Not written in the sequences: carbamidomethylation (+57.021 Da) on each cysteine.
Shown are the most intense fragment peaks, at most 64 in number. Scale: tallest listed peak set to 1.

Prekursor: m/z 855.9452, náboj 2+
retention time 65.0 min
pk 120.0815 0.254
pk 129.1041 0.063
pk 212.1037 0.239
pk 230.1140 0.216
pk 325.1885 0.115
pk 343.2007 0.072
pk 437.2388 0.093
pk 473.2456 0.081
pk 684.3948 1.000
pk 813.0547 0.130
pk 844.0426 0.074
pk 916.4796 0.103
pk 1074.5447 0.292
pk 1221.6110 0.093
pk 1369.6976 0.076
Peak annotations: 684.3948 = y6, 1074.5447 = y10, 120.0815 = imm(F), 212.1037 = b2-H2O, 230.1140 = b2, 325.1885 = b3-H2O, 916.4796 = y8, 1221.6110 = b11, 437.2388 = internal PPEI, 473.2456 = b4-NH3, 343.2007 = b3, 129.1041 = y1-H2O
Assignment: QTLFFSATMPPEITK
Confidence: 90%
Mods: none | Calculated mass: 1709.8698 Da | Error: +3.5 ppm | Share of listed intensity explained: 90% | From protein: DEAD-box ATP-dependent RNA helicase RhpA (BruAb1_0947, Q57DH3) | Position in protein: 180-194 | Species: Brucella abortus | Observed mass: 1709.876 Da

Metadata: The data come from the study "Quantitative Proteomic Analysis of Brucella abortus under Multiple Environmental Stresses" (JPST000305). This one is from Brucella abortus. Sample details: strain: 104-M; material: cells. The digest was prepared with trypsin. MS/MS acquired on Q Exactive.